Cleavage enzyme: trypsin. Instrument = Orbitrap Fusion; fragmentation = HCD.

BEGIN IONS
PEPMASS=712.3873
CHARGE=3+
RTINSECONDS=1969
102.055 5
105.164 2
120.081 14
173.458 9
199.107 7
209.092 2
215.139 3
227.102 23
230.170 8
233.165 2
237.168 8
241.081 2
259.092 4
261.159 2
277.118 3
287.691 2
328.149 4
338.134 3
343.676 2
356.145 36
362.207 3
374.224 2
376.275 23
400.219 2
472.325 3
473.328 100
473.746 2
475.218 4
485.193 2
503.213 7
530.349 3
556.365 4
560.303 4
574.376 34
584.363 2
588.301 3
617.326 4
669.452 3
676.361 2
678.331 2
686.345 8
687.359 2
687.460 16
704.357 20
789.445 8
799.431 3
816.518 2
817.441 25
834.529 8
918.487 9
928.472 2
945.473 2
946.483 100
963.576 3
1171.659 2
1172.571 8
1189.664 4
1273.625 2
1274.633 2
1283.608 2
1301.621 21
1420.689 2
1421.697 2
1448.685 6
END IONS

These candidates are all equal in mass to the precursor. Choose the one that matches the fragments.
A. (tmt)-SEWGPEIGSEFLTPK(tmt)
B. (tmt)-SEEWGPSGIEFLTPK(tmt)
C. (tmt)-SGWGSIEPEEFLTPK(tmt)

Option C, (tmt)-SGWGSIEPEEFLTPK(tmt).

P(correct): 99%
Identified fragments:
| m/z | ion |
|---|---|
| 102.055 | E immonium |
| 120.081 | F immonium |
| 199.107 | internal TP |
| 209.092 | internal EP-H2O |
| 215.139 | internal LT |
| 227.102 | internal EP |
| 230.170 | tag ion |
| 233.165 | internal FL-CO |
| 237.168 | y2^2+ |
| 241.081 | internal EE-H2O |
| 259.092 | internal EE |
| 261.159 | internal FL |
| 277.118 | internal EF |
| 287.691 | y3^2+ |
| 338.134 | internal EPE-H2O |
| 356.145 | internal EPE |
| 362.207 | internal FLT |
| 374.224 | b2 |
| 376.275 | y1 |
| 473.328 | y2 |
| 503.213 | internal PEEF |
| 556.365 | y3-H2O |
| 560.303 | b3 |
| 574.376 | y3 |
| 617.326 | b4 |
| 669.452 | y4-H2O |
| 676.361 | a5 |
| 686.345 | b5-H2O |
| 687.460 | y4 |
| 704.357 | b5 |
| 789.445 | a6 |
| 799.431 | b6-H2O |
| 816.518 | y5-H2O |
| 817.441 | b6 |
| 834.529 | y5 |
| 918.487 | a7 |
| 928.472 | b7-H2O |
| 946.483 | b7 |
| 963.576 | y6 |
| 1171.659 | y8-H2O |
| 1172.571 | b9 |
| 1189.664 | y8 |
| 1273.625 | a10 |
| 1274.633 | a10 isotope |
| 1283.608 | b10-H2O |
| 1301.621 | b10 |
| 1420.689 | a11 |
| 1421.697 | a11 isotope |
| 1448.685 | b11 |